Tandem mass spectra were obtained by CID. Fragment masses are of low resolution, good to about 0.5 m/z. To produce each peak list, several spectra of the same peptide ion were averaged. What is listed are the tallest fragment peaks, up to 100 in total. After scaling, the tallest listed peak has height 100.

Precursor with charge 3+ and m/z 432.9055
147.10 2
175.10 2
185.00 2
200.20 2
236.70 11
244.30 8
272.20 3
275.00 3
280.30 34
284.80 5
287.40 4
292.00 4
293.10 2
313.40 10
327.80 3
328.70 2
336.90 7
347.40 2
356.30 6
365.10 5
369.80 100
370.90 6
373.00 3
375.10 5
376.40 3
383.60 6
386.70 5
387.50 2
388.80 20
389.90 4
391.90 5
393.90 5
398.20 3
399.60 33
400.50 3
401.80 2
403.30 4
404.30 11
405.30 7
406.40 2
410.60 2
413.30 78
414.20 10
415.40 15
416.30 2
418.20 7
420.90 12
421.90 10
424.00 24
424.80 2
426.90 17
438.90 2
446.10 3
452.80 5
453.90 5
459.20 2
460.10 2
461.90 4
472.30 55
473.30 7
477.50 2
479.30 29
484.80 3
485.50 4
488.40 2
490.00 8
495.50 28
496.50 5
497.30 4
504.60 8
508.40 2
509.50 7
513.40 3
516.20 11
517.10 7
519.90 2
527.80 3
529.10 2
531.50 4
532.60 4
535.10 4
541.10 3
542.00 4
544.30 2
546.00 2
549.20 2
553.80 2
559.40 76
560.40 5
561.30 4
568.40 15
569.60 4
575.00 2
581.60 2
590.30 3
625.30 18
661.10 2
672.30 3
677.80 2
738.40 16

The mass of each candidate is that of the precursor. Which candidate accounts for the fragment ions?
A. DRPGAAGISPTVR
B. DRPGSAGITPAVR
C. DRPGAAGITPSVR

A; DRPGAAGISPTVR. Matches (b and y ions) = 23 for A, 7 for B and 18 for C.

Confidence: very high
Peaks accounted for: 472.30 y4; 236.70 y4++; 559.40 y5; 280.30 y5++; 272.20 b2; 568.40 b6; 625.30 b7; 313.40 b7++; 738.40 b8; 369.80 b8++; 413.30 b9++; 479.30 b5-H2O; 404.30 b9-H2O++; 426.90 parent-H2O+++; 473.30 y4 M+1; 560.40 y5 M+1; 569.60 b6 M+1